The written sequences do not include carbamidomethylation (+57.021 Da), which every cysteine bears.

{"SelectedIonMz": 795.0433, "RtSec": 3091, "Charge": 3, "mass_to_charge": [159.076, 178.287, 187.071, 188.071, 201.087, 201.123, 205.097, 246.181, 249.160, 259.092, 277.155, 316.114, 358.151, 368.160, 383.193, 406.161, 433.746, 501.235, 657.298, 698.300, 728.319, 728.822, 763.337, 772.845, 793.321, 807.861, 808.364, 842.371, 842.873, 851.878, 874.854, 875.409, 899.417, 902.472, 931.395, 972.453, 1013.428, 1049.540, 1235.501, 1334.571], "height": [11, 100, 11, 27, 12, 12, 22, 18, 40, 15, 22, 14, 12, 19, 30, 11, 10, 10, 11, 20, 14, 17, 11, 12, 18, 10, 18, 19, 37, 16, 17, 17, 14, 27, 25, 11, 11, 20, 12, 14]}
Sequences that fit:
1. LYYGHFMCYVFHQDYIVK (high)
PTMs: only the fixed ones
Formula: C115H155N25O27S2
Calculated mass: 2382.0966 Da
Precursor mass error: +4.8 ppm
Explained intensity: 28%
Cleavages seen: 8 of 17
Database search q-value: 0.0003
Explained peaks: y2 246.181, a2 249.160, b2 277.155, internal YGH 358.151, y13++ 875.409, y7 902.472, b14++ 931.395, y15++ 972.453, y8 1049.540, b9 1235.501, b10 1334.571

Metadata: The sample comes from Escherichia coli. Recorded for this sample: run type: fraction series; strain: K12; material: affinity pull-down eluate from cell lysate; genotype: SPA-tagged nusG; treatment: anti-FLAG pull-down, bait NusG; extract: sulfo-SDA crosslinked tryptic peptides, peptide size exclusion fraction; fraction: SEC fraction 08. The protease used was trypsin. Which instrument? Orbitrap Fusion Lumos.